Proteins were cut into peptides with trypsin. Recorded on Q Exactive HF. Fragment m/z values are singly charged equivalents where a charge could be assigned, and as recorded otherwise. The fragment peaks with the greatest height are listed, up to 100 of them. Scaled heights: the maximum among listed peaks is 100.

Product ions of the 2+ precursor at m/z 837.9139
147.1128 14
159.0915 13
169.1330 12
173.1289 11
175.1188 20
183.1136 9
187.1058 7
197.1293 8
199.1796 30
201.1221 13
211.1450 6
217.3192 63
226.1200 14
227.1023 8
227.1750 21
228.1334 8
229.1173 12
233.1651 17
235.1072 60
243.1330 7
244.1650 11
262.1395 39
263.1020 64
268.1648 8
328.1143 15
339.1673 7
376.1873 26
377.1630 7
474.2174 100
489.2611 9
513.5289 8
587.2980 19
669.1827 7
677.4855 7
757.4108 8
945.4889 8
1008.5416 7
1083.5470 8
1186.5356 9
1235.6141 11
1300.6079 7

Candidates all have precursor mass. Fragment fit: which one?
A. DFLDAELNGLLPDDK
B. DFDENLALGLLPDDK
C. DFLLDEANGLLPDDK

Answer: C
A count of matched b and y ions gives 8 for A, 7 for B and 10 for C.

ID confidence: 0.99
Marked peaks:
| m/z | ion |
|---|---|
| 147.1128 | y1 |
| 199.1796 | internal LL-CO |
| 201.1221 | internal LD-CO |
| 211.1450 | internal LP |
| 227.1750 | internal LL |
| 229.1173 | internal LD |
| 235.1072 | a2 |
| 262.1395 | y2 |
| 263.1020 | b2 |
| 328.1143 | internal PDD |
| 376.1873 | b3 |
| 377.1630 | y3 |
| 474.2174 | y4 |
| 489.2611 | b4 |
| 587.2980 | y5 |
| 757.4108 | y7 |
| 1186.5356 | y11 |